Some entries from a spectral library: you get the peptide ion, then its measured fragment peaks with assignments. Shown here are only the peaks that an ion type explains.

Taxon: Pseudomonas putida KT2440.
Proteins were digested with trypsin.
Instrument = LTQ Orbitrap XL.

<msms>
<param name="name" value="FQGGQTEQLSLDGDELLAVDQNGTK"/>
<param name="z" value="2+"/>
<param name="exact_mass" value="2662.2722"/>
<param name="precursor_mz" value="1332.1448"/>
<mz_array>276.134 305.183 419.223 547.279 662.308 748.324 761.384 832.415 945.503 989.468 1058.601 1187.633 1359.668 1474.707 1587.771 1674.821 1787.907 1898.910 1915.972 2044.982</mz_array>
<intensity_array>4 10 17 28 92 5 49 82 37 11 10 16 67 57 28 100 36 9 11 9</intensity_array>
<ion>"b2" "y3" "y4" "y5" "y6" "b7" "y7" "y8" "y9" "b9" "y10" "y11" "y13" "y14" "y15" "y16" "y17" "y18-NH3" "y18" "y19"</ion>
</msms>
Reliability: near certain

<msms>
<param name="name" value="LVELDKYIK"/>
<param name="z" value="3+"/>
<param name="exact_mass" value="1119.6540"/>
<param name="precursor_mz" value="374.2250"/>
<mz_array>84.081 86.097 102.055 129.102 130.086 147.112 185.164 201.123 229.118 260.196 423.259 445.752 504.289 551.350 666.378 779.467 908.505</mz_array>
<intensity_array>13 100 1 20 12 17 19 15 9 1 1 17 6 1 6 9 3</intensity_array>
<ion>"immonium K-NH3" "immonium L/I" "immonium E" "y1-H2O" "y1-NH3" "y1" "a2" "internal VE-CO" "internal VE" "y2" "y3" "y7-H2O 2+" "y8 2+" "y4" "y5" "y6" "y7"</ion>
</msms>
Reliability: near certain

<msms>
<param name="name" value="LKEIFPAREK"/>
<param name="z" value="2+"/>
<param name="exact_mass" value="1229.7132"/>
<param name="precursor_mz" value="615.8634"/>
<mz_array>86.097 129.102 147.113 242.185 371.228 559.319 600.347 747.413 860.495 989.534</mz_array>
<intensity_array>17 100 8 20 16 11 30 28 18 47</intensity_array>
<ion>"immonium L/I" "y1-H2O" "y1" "b2" "b3" "y9 2+" "y5" "y6" "y7" "y8"</ion>
</msms>
Reliability: near certain

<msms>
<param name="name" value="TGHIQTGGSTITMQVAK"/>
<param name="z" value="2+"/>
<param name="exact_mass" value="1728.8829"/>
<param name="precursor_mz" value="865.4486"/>
<mz_array>129.103 218.150 251.150 296.135 317.218 381.224 409.219 537.276 638.323 677.363 786.412 1092.576 1193.619 1304.655 1321.676 1434.751</mz_array>
<intensity_array>3 15 3 100 3 7 34 20 3 7 19 20 29 7 40 18</intensity_array>
<ion>"y1-H2O" "y2" "internal HI" "b3" "y3" "a4" "b4" "b5" "b6" "y6" "y15 2+" "y11" "y12" "y13-NH3" "y13" "y14"</ion>
</msms>
Reliability: near certain